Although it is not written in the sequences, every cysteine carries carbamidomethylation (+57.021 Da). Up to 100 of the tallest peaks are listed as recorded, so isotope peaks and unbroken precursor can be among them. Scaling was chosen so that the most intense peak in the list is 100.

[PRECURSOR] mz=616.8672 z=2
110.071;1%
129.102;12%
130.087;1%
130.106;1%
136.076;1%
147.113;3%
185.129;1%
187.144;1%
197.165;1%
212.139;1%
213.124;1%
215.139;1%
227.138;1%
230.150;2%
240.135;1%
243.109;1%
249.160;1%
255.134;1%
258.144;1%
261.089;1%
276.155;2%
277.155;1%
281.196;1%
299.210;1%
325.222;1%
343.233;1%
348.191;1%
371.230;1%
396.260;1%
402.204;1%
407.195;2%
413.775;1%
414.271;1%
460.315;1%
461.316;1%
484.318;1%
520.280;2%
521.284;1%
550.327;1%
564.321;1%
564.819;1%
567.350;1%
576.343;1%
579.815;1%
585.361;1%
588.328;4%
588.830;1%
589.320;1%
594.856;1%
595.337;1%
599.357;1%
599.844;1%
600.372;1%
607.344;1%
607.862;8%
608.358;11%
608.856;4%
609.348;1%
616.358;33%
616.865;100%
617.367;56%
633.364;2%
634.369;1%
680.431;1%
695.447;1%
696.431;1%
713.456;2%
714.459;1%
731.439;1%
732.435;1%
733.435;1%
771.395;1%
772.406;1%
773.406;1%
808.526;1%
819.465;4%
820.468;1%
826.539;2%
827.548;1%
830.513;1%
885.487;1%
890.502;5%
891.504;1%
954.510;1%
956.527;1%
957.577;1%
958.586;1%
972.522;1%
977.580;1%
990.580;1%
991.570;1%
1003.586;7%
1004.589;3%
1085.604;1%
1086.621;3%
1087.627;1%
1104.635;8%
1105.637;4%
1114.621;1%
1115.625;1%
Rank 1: KTLASVIIMEK
P(correct): 0.99
Modified residues: none
Formula: C55H101N13O16S
Calculated monoisotopic mass: 1231.7210 Da
Error: -0.9 ppm
Intensity explained: 81%
Cleavages seen: 10 of 10
Precursor neutral mass: 1231.720 Da
Stretches of unproven order: none
Annotation:
m/z 147.113: y1
m/z 276.155: y2
m/z 407.195: y3
m/z 520.280: y4
m/z 633.364: y5
m/z 732.435: y6
m/z 819.465: y7
m/z 890.502: y8
m/z 1003.586: y9
m/z 1104.635: y10
m/z 230.150: b2
m/z 343.233: b3
m/z 414.271: b4
m/z 600.372: b6
m/z 713.456: b7
m/z 826.539: b8
m/z 413.775: b8 2+
m/z 957.577: b9
m/z 1086.621: b10
m/z 129.102: y1-H2O
m/z 130.087: y1-NH3
m/z 258.144: y2-H2O
m/z 212.139: b2-H2O
m/z 213.124: b2-NH3
m/z 325.222: b3-H2O
m/z 396.260: b4-H2O
m/z 695.447: b7-H2O
m/z 696.431: b7-NH3
m/z 808.526: b8-H2O
m/z 607.862: prec-H2O 2+
m/z 608.358: prec-NH3 2+
m/z 616.865: prec 2+
m/z 185.129: LA internal
m/z 187.144: TL-CO internal
m/z 215.139: TL internal
m/z 261.089: ME internal
m/z 371.230: LASV internal
m/z 130.106: y1-H2O isotope
m/z 277.155: y2 isotope
m/z 521.284: y4 isotope
m/z 608.856: prec-NH3 2+ isotope
m/z 617.367: prec 2+ isotope
m/z 634.369: y5 isotope
m/z 714.459: b7 isotope
m/z 733.435: y6 isotope
m/z 820.468: y7 isotope
m/z 827.548: b8 isotope
m/z 891.504: y8 isotope
m/z 958.586: b9 isotope
m/z 1004.589: y9 isotope
m/z 1087.627: b10 isotope
m/z 1105.637: y10 isotope

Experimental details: Sample details: run type: standard. The fragments were produced by HCD. Sample: chemically synthesised peptides.